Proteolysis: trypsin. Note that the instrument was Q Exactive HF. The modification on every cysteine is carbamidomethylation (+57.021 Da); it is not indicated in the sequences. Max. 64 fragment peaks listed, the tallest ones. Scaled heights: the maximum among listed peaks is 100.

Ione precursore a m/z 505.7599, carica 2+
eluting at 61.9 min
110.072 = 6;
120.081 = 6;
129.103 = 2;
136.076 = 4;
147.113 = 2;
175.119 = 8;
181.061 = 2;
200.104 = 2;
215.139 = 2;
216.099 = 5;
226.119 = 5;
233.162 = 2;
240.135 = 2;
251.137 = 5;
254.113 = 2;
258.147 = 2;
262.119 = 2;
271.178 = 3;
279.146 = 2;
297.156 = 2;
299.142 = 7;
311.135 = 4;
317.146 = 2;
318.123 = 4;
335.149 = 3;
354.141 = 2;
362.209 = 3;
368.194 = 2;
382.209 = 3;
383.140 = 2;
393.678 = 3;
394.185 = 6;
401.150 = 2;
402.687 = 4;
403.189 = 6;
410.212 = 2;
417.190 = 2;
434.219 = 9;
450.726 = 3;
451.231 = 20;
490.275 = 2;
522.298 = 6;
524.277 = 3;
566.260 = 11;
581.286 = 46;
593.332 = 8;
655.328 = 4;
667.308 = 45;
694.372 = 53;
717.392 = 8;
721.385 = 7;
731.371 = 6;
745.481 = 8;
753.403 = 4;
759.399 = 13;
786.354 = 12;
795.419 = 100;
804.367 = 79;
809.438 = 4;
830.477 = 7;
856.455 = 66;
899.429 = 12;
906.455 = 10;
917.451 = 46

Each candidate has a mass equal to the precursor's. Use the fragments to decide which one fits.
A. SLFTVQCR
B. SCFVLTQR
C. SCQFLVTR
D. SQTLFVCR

The answer is SQTLFVCR, option D. Number of matched b and y ions: 2 for A, 1 for B, 1 for C and 8 for D.

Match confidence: 99%
Annotated peaks: 120.081 is immonium F | 175.119 is y1 | 216.099 is b2 | 317.146 is b3 | 318.123 is y2-NH3 | 335.149 is y2 | 362.209 is int(TLF) | 417.190 is y3-NH3 | 434.219 is y3 | 581.286 is y4 | 694.372 is y5 | 795.419 is y6 | 906.455 is y7-NH3
Apparently also in the isolation window: APQAAGVIHTDFER, charge 3, m/z 504.59; its peaks: 297.156 is b3 | 368.194 is b4 | 451.231 is y3 | 566.260 is y4 | 667.308 is y5 | 804.367 is y6 | 917.451 is y7